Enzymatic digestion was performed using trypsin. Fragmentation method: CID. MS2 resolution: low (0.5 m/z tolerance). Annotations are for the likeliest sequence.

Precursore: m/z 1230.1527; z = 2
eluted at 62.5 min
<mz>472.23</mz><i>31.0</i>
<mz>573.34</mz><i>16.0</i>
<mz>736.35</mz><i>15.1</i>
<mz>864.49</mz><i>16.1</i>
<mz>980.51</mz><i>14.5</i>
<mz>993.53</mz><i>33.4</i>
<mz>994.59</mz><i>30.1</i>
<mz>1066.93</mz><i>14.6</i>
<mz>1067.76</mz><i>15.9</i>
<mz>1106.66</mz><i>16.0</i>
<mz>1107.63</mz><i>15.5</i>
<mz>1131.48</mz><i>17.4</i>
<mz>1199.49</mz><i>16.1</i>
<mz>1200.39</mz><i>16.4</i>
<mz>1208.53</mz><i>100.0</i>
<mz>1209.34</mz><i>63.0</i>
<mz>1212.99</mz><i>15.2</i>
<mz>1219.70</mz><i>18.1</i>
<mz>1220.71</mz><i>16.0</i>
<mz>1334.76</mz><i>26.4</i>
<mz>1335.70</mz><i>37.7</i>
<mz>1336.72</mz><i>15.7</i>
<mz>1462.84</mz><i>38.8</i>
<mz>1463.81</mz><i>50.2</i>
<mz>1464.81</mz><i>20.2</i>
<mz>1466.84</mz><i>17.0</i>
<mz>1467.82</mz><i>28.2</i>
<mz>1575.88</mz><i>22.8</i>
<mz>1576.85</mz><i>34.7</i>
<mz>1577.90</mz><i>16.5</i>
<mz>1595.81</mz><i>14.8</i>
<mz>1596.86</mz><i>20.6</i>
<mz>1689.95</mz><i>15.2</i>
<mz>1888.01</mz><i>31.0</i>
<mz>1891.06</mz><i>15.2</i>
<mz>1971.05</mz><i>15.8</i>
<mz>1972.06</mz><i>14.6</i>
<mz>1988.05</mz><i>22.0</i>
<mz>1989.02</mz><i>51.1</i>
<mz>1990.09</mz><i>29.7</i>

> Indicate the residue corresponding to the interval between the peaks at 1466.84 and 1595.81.
Gap: 128.97 | Match: glutamate (E) | Residue mass: 129.04

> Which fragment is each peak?
y(4) at 472.23, y(5) at 573.34, y(6) at 736.35, y(7) at 864.49, y(8) at 993.53, y(9) at 1106.66, y(10) at 1219.70, y(11) at 1334.76, y(12) at 1462.84, y(13) at 1575.88, y(18)^2+ at 1066.93, y(19)^2+ at 1131.48, b(13) at 1466.84, b(14) at 1595.81, b(17) at 1988.05, b(9)-NH3 at 980.51, b(12)-H2O at 1335.70, b(17)-NH3 at 1971.05, y(10) 13C at 1220.71, b(17)-NH3 13C at 1972.06

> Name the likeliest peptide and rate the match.
TPEELSNLIKDLIEQYTPEVK (99%)